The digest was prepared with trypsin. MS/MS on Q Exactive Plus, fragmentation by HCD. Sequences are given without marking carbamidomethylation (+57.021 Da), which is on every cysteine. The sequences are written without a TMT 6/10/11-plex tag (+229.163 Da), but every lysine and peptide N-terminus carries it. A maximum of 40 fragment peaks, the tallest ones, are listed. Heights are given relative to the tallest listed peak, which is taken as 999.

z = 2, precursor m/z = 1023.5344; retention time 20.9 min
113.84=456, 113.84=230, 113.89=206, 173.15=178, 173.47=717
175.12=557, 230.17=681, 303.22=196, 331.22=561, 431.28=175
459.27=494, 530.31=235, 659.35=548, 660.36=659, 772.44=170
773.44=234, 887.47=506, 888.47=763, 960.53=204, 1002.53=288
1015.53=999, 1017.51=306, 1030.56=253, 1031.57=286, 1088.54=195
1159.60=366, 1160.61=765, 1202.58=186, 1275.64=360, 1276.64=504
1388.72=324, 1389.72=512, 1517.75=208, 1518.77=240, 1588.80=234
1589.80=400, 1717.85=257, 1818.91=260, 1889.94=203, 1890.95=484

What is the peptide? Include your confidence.
TQAEIDEANSVNVASLR (prob. 99%)

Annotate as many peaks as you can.
175.12 is y1 | 230.17 is tag ion | 303.22 is a1 | 331.22 is b1 | 431.28 is a2 | 459.27 is b2 | 530.31 is b3 | 659.35 is b4 | 772.44 is b5 | 887.47 is b6 | 1030.56 is y10 | 1031.57 is y10+i | 1159.60 is y11

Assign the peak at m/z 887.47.
m/z 887.47 = b6; the first 6 residues (TQAEID), charge 1+.

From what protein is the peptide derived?
Cytochrome b-c1 complex subunit Rieske, mitochondrial (CTHT_0036520, G0S7E0, Chaetomium thermophilum), residues 140 to 156.